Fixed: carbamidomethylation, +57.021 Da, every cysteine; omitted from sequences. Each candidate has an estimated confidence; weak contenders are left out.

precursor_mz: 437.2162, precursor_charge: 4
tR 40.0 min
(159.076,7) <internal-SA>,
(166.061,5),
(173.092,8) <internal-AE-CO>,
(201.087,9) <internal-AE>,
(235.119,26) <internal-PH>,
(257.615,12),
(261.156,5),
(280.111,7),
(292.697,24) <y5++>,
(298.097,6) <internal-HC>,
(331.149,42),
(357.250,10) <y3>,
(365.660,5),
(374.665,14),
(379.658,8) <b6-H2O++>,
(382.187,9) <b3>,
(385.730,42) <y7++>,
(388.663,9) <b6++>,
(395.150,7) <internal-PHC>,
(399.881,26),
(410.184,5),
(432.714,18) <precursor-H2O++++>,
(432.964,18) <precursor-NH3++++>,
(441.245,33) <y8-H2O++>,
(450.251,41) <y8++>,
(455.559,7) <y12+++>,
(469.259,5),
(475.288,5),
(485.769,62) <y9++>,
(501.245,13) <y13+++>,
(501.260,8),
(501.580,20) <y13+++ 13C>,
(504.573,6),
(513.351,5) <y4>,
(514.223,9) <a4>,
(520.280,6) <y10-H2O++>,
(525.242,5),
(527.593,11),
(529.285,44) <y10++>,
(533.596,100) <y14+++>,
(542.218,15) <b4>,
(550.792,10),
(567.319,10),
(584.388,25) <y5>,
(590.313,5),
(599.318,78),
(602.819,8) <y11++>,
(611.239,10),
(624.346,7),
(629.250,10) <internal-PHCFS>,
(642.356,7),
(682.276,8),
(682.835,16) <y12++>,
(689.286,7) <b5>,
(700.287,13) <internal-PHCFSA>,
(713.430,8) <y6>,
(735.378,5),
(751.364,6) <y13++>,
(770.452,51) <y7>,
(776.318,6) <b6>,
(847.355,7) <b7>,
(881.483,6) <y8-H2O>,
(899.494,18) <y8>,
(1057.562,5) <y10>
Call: FPHCFSAEGEARPLK (99%)
PTMs: only the fixed ones
Formula: C78H116N22O22S
Precursor mass error: +0.1 ppm
Matched intensity: 71%
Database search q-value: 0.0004
Protein match: RNA chaperone ProQ (proQ, Q8XCM4)
Protein positions: 21-35
Measured neutral mass: 1744.836 Da
Residues whose order the peaks leave open: P13-K15

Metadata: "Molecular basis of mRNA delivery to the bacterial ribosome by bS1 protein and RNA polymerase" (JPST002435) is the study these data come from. This sample is of Escherichia coli origin. The sample: fraction: peptide SEC fraction 11. The enzyme used for digestion was trypsin. Instrument used: Orbitrap Fusion Lumos.